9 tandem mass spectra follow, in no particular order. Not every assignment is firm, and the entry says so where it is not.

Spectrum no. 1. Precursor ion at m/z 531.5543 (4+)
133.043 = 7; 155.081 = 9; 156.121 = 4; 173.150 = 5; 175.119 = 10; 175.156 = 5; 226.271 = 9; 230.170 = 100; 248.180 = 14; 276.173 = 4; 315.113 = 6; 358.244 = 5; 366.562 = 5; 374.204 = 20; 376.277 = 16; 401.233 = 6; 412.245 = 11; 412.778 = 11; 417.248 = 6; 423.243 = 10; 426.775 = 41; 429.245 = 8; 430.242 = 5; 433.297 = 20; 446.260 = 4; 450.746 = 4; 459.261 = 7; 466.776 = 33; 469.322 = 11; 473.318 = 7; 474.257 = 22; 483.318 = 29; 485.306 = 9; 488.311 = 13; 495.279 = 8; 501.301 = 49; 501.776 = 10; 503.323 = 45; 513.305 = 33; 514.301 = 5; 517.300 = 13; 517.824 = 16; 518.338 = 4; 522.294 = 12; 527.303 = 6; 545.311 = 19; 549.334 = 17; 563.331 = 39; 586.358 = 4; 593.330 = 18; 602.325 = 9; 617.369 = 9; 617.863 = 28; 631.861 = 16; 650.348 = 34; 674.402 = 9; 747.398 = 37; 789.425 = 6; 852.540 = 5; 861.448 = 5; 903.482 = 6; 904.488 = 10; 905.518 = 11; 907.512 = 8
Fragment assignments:
* 230.170 = whole tag
* 426.775 = b3^2
* 563.331 = b5^2
* 747.398 = y5
* 650.348 = y4
* 483.318 = b4^2
* 374.204 = y5^2
* 433.297 = y2
* 593.330 = y3
* 631.861 = b6^2
* 376.277 = y1
* 133.043 = C(cam) immonium
* 315.113 = internal PGC[Carbamidomethyl]
* 852.540 = b3
* 358.244 = b2^2
Possible peptides:
1. [TMT6plex]-K[TMT6plex]QHIC[Carbamidomethyl]HIPGC[Carbamidomethyl]GK[TMT6plex] via the M+1 peak: 99%
Chemical formula: C84[13C]12H159N24[15N]3O22S2
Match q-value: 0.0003
From protein: Transcription factor Sp3 (SP3, Q02447)
Location: 619-630
Taxon: Homo sapiens

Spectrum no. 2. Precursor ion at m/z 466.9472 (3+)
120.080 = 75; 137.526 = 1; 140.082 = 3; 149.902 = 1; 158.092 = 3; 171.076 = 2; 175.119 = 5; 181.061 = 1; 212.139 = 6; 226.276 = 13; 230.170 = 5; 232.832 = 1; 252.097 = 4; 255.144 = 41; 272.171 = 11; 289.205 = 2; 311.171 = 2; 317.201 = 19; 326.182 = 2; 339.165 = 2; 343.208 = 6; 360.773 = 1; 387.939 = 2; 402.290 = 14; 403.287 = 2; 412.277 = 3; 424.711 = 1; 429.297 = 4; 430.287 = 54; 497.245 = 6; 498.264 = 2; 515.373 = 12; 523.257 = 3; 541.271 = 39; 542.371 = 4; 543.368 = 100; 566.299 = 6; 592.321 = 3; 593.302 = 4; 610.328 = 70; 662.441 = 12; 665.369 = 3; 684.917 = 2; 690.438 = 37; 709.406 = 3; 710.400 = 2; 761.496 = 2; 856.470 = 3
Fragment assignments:
* 543.368 = b3
* 120.080 = F immonium
* 610.328 = y6
* 430.287 = b2
* 255.144 = y2-17
* 690.438 = b4
* 317.201 = b1
* 402.290 = a2
* 515.373 = a3
* 662.441 = a4
* 272.171 = y2
* 343.208 = y3
* 175.119 = y1
* 230.170 = whole tag
* 593.302 = y6-17
* 412.277 = b2-18
* 592.321 = y6-18
* 158.092 = y1-17
* 856.470 = y8
* 709.406 = y7
* 326.182 = y3-17
* 171.076 = internal T[Dehydrated]S
* 289.205 = a1
* 339.165 = internal PT[Dehydrated]SA
Possible peptides:
1. [TMT6plex]-SILFVPT[Dehydrated]SAPR: 50%
2. [TMT6plex]-SILFVPTS[Dehydrated]APR: 40%
Localization is not certain.
From protein: Endoplasmin (HSP90B1, P14625)
Location: 385-395
Taxon: Homo sapiens

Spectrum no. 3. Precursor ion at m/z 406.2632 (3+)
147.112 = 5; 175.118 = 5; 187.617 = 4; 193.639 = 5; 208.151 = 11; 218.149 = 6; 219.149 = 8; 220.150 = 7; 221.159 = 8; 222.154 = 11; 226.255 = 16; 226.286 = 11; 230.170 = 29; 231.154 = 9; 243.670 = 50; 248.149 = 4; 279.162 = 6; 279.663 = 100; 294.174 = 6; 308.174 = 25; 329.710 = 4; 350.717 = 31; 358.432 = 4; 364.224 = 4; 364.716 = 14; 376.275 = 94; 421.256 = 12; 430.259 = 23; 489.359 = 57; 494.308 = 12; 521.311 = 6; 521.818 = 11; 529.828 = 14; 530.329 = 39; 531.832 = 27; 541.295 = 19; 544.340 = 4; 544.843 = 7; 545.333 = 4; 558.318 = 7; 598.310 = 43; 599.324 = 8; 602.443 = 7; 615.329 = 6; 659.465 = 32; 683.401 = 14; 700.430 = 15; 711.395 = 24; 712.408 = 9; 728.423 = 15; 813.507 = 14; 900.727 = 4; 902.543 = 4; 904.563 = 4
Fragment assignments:
* 279.663 = b3^2
* 376.275 = y1
* 489.359 = y2
* 598.310 = b4-17
* 530.329 = a3
* 659.465 = y4
* 230.170 = whole tag
* 308.174 = b4^2
* 711.395 = b5-17
* 541.295 = b3-17
* 728.423 = b5
* 700.430 = a5
* 364.716 = b5^2
* 421.256 = b6^2
* 602.443 = y3
* 558.318 = b3
* 193.639 = b1^2
Possible peptides:
1. [TMT6plex]-RGN[Deamidated]GLIK[TMT6plex]: 90%
Chemical formula: C48[13C]8H99N13[15N]2O14
From protein: Small ribosomal subunit protein uS9 (RPS16, P62249)
Location: 27-33
Taxon: Homo sapiens

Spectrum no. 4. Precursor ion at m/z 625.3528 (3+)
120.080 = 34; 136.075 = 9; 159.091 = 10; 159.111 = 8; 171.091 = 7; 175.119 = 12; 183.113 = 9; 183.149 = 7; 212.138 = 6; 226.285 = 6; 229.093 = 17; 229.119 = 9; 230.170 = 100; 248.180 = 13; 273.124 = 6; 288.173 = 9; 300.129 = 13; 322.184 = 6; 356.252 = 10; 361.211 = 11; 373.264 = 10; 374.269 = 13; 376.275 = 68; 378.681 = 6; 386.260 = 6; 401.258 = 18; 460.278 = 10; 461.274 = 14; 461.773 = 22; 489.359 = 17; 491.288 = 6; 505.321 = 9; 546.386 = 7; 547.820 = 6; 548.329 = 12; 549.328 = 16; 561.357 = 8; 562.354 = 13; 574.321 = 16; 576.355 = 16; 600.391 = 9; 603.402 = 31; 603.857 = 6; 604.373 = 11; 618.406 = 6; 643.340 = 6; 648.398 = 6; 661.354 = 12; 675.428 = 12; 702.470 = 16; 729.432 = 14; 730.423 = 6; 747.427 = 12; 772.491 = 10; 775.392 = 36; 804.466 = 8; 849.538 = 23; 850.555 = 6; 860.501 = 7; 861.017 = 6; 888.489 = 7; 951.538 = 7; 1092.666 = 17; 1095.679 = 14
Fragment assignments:
* 230.170 = whole tag
* 376.275 = y1
* 775.392 = b5
* 489.359 = y2
* 574.321 = b3
* 729.432 = y4
* 661.354 = b4
* 361.211 = b1
* 460.278 = b2
* 600.391 = y3-18
* 888.489 = b6
* 618.406 = y3
* 643.340 = b4-18
Possible peptides:
1. [TMT6plex]-MVNSNLASVE[Dehydrated]ELK[TMT6plex]: 40%
2. [TMT6plex]-MVNSNLAS[Dehydrated]VEELK[TMT6plex]: 35%
3. [TMT6plex]-MVNSNLASVEE[Dehydrated]LK[TMT6plex]: 10%
Localization is not certain.
From protein: Pyruvate dehydrogenase E1 component subunit alpha, somatic form, mitochondrial (PDHA1, P08559)
Location: 324-336
Taxon: Homo sapiens

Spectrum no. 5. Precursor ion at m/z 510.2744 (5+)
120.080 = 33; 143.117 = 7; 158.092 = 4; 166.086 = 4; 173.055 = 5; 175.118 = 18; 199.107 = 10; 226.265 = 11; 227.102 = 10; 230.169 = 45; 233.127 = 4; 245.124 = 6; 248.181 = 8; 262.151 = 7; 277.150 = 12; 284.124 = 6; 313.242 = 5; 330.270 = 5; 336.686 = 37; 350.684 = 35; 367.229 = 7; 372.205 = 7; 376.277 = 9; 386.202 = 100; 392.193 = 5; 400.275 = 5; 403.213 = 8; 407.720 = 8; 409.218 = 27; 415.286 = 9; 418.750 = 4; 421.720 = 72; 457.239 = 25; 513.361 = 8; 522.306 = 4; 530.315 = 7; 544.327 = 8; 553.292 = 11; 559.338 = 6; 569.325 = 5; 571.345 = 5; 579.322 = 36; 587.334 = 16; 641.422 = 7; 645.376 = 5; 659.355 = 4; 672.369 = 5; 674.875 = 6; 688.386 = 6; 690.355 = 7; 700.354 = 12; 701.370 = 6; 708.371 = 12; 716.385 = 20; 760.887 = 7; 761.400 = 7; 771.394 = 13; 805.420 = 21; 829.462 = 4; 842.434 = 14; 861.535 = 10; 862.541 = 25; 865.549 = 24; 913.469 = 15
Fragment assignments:
* 386.202 = b5^2
* 421.720 = b6^2
* 230.169 = whole tag
* 579.322 = y5
* 350.684 = b4^2
* 120.080 = F immonium
* 409.218 = y3
* 457.239 = b7^2
* 805.420 = y7
* 175.118 = y1
* 587.334 = internal GDGK[TMT6plex]
* 913.469 = b7
* 842.434 = b6
* 771.394 = b5
* 700.354 = b4
* 708.371 = y6
* 277.150 = b3^2
* 553.292 = b3
* 199.107 = internal EP-28
* 227.102 = internal EP
* 415.286 = internal GK[TMT6plex]
* 403.213 = y7^2
* 544.327 = internal GK[TMT6plex]E
* 530.315 = internal DGK[TMT6plex]
* 367.229 = b1
* 262.151 = y2
* 690.355 = y6-18
* 674.875 = y10^2
* 284.124 = internal PEG
* 245.124 = y2-17
* 173.055 = internal GD
* 672.369 = a4
* 392.193 = y3-17
* 522.306 = y4
* 158.092 = y1-17
* 659.355 = internal DGK[TMT6plex]E
Possible peptides:
1. [TMT6plex]-HEGFAAALGDGK[TMT6plex]EPEGIFSR via the M+1 peak: 99%
Chemical formula: C108[13C]8H178N28[15N]2O34
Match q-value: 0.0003
From protein: Large ribosomal subunit protein bL20m (MRPL20, Q9BYC9)
Location: 125-144
Taxon: Homo sapiens

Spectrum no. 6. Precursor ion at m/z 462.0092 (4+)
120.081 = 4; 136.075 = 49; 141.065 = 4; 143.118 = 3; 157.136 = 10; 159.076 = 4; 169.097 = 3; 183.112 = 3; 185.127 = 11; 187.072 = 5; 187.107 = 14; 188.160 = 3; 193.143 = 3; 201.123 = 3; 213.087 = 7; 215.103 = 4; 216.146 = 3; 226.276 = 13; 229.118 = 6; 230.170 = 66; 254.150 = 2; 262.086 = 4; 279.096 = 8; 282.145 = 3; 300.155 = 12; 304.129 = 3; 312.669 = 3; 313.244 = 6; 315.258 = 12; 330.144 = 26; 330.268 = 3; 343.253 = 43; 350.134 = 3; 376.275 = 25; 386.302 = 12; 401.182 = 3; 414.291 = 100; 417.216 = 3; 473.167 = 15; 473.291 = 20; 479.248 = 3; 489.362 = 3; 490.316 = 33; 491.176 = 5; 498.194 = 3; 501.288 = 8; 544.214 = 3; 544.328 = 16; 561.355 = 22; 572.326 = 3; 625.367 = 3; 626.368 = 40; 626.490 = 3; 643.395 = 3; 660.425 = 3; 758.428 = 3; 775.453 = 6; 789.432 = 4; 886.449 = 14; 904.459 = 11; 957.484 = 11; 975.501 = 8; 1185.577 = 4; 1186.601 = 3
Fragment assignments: nothing assigned
Possible peptides: none found

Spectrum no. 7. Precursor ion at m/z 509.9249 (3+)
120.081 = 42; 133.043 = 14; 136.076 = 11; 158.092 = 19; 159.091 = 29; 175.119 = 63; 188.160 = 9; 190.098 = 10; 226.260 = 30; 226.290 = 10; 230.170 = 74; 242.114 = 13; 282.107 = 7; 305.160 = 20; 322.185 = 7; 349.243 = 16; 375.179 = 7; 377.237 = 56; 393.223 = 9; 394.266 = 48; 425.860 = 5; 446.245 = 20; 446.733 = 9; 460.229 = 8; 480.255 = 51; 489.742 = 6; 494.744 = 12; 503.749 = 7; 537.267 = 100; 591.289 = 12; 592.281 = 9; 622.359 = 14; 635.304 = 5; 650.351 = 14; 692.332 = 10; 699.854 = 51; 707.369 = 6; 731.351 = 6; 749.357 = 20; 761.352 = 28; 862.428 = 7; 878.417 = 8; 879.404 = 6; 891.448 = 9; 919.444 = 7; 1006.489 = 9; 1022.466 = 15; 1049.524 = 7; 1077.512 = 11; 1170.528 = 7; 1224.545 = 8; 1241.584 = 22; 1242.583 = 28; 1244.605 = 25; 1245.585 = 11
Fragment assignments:
* 537.267 = b2
* 230.170 = whole tag
* 175.119 = y1
* 377.237 = b1
* 480.255 = y4
* 120.081 = F immonium
* 159.091 = W immonium
* 305.160 = y2-17
* 158.092 = y1-17
* 349.243 = a1
* 622.359 = a3
* 133.043 = C(cam) immonium
* 650.351 = b3
* 591.289 = y5-18
* 692.332 = y6
* 393.223 = y3
* 878.417 = y7
* 322.185 = y2
Possible peptides:
1. [TMT6plex]-FC[Carbamidomethyl]IWT[Dehydrated]ESAFR: 70%
2. [TMT6plex]-FC[Carbamidomethyl]IWTE[Dehydrated]SAFR: 15%
Localization is not certain.
From protein: Large ribosomal subunit protein uL4 (RPL4, P36578)
Location: 249-258
Taxon: Homo sapiens

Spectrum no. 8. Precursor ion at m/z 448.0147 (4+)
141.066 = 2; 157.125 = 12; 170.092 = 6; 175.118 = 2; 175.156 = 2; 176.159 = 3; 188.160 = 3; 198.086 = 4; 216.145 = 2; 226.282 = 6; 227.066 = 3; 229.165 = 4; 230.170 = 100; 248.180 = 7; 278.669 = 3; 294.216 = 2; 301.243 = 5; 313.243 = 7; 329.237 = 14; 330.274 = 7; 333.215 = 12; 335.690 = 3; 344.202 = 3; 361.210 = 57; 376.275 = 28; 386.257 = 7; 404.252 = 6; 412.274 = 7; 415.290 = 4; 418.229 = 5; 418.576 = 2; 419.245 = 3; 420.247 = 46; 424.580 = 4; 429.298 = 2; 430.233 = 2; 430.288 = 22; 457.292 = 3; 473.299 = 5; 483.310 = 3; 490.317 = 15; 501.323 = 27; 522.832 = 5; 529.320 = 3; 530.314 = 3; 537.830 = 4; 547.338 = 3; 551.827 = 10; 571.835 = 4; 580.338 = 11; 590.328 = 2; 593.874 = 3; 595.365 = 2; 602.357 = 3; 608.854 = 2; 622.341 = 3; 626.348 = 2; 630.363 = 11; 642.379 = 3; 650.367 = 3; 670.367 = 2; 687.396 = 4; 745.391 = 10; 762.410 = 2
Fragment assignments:
* 230.170 = whole tag
* 376.275 = y1
* 501.323 = b3
* 430.288 = b2
* 490.317 = y2
* 329.237 = b1
* 630.363 = b4
* 580.338 = b7^2
* 745.391 = b5
* 551.827 = b6^2
* 412.274 = b2-18
* 301.243 = a1
* 522.832 = y6^2
* 198.086 = internal GT[Dehydrated]G
* 687.396 = y5
* 530.314 = y3-17
* 650.367 = b9^2
* 547.338 = y3
* 344.202 = y5^2
* 483.310 = b3-18
* 335.690 = y5-17^2
* 670.367 = y5-17
Possible peptides:
1. [TMT6plex]-VTAEDK[TMT6plex]GT[Dehydrated]GNK[TMT6plex]: 90%
Chemical formula: C69[13C]12H136N17[15N]3O24
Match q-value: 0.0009
From protein: Endoplasmic reticulum chaperone BiP (HSPA5, P11021)
Location: 511-521
Taxon: Homo sapiens

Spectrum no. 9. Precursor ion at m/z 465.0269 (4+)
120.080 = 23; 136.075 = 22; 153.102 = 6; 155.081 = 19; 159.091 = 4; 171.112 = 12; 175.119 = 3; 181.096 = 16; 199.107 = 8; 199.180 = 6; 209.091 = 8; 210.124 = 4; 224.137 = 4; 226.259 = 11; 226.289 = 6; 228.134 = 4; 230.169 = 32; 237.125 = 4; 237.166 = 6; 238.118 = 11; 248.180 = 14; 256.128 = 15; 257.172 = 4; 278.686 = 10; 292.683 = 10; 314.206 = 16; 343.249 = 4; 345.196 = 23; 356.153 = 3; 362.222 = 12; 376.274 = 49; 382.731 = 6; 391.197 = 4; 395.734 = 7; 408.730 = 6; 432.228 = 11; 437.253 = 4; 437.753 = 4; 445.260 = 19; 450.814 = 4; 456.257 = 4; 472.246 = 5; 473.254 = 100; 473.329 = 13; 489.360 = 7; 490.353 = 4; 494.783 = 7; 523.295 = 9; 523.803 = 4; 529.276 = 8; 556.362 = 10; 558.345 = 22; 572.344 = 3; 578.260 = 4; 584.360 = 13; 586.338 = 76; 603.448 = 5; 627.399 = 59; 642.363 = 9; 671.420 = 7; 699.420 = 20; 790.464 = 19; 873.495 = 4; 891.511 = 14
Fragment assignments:
* 473.254 = b2
* 586.338 = b3
* 627.399 = y4
* 376.274 = y1
* 230.169 = whole tag
* 345.196 = b1
* 558.345 = a3
* 136.075 = Y immonium
* 699.420 = b4
* 445.260 = a2
* 790.464 = y5
* 155.081 = internal GP
* 181.096 = internal T[Dehydrated]P
* 314.206 = y4^2
* 256.128 = internal GPT
* 891.511 = y6
* 473.329 = y2
* 171.112 = internal LG
* 238.118 = internal GPT-18
* 556.362 = y3
* 278.686 = y3^2
* 523.295 = y8^2
* 199.107 = internal PT
* 494.783 = y7^2
* 395.734 = y5^2
* 153.102 = internal T[Dehydrated]P-28
* 237.166 = y2^2
* 437.753 = y6-18^2 isotope
* 437.253 = y6-18^2
* 873.495 = y6-18
Possible peptides:
1. [TMT6plex]-DQLLLGPTYAT[Dehydrated]PK[TMT6plex]: 90%
Chemical formula: C81[13C]8H143N17[15N]2O23
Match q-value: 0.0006
From protein: Trifunctional enzyme subunit beta, mitochondrial (HADHB, P55084)
Location: 349-361
Taxon: Homo sapiens

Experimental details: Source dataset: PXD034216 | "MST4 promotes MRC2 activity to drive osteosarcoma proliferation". The material is from Homo sapiens. Conditions of this sample: strain: SaOS-2; material: osteosarcoma cells; tmt mix: MST4 overexpression and empty vector control, three replicates each. Protein digestion was performed with trypsin. MS instrument: Orbitrap Fusion | fragmentation: HCD.